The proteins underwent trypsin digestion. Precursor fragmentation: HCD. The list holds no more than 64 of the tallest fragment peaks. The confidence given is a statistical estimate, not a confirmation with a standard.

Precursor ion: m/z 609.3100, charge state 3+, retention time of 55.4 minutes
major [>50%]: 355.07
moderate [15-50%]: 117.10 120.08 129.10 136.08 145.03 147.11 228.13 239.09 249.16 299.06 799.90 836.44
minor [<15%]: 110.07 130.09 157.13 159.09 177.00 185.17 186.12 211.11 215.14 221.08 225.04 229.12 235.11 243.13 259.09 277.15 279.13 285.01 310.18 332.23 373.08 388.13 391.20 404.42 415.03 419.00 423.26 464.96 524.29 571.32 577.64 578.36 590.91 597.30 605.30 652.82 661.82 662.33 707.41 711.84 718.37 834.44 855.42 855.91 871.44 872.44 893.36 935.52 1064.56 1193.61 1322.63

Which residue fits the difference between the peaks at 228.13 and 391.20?
The gap amounts to 163.07; the matching residue is tyrosine (Y) at residue mass 163.06.

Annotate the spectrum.
y1 +K = 147.11; y3 +GK = 332.23; y5 +FV = 578.36; y6 +E = 707.41; y7 +E = 836.44; y8 +V = 935.52; y9 +E = 1064.56; y10 +Q(deam) = 1193.61; y10++ = 597.30; y11 +E = 1322.63; y11++ = 661.82; y12++ +L = 718.37; y13++ +Y = 799.90; b2 +VQ = 228.13; b3 +Y = 391.20; y1-H2O = 129.10; y1-NH3 = 130.09; y11-H2O++ = 652.82; y14-NH3++ = 855.42; b2-NH3 = 211.11; GK internal = 186.12; LE-CO internal = 215.14; EV internal = 229.12; LE internal = 243.13; YL-CO internal = 249.16; EQ(deam) internal = 259.09; YL internal = 277.15; EQ(deam)E internal = 388.13; immonium F = 120.08; immonium Y = 136.08

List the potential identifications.
VQYLEQ(deam)EVEEFVGKK, probability 99%

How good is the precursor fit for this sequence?
The computed m/z is 609.3121; the error is therefore -3.5 ppm.

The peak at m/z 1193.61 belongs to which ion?
The peak at m/z 1193.61 is y10: the last 10 residues (QEVEEFVGKK), charge 1+.

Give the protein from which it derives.
BAG family molecular chaperone regulator 4 (BAG4, O95429), residues 390 to 404.

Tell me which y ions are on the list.
y1, y3, y5, y6, y7, y8, y9, y10, y11, y12 and y13.